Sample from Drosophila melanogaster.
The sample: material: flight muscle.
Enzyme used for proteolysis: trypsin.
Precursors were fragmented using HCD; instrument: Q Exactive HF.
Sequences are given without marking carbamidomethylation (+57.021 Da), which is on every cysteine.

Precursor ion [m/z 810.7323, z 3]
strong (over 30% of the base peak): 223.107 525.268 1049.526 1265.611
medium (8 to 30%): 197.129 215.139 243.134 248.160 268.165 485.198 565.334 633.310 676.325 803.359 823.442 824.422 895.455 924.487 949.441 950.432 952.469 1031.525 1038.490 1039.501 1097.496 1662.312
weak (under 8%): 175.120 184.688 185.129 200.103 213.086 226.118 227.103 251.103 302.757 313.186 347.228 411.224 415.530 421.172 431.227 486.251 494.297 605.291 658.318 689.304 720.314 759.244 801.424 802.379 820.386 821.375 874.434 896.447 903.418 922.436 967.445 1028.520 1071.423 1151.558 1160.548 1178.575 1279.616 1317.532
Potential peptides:
1) LAQEYAGSFALTEPGAGSDAFSLK (confident)
Modified residues: none | Matched intensity: 60% | Measured neutral mass: 2429.175 Da | Residues whose order the peaks leave open: L1-A2, E4-Y5, G7-S8, G17-D19, S22-K24
Identified fragments: b2 at 185.129, internal-LT-H2O at 197.129, internal-AQ at 200.103, internal-LT at 215.139, internal-PGA at 226.118, internal-EP at 227.103, b3 at 313.186, y3 at 347.228, internal-QEY at 421.172, internal-PGAGSD at 485.198, y4 at 494.297, y11²⁺ at 525.268, y5 at 565.334, b5 at 605.291, b6-H2O at 658.318, b6 at 676.325, b8-H2O at 802.379, b8-NH3 at 803.359, b8 at 820.386, y8 at 824.422, y9 at 895.455, b9-H2O at 949.441, b9-NH3 at 950.432, y10 at 952.469, b9 at 967.445, y11-H2O at 1031.525, b10 at 1038.490, b10 iso1 at 1039.501, y11 at 1049.526, b11 at 1151.558, y12-H2O at 1160.548, y12 at 1178.575, y13 at 1279.616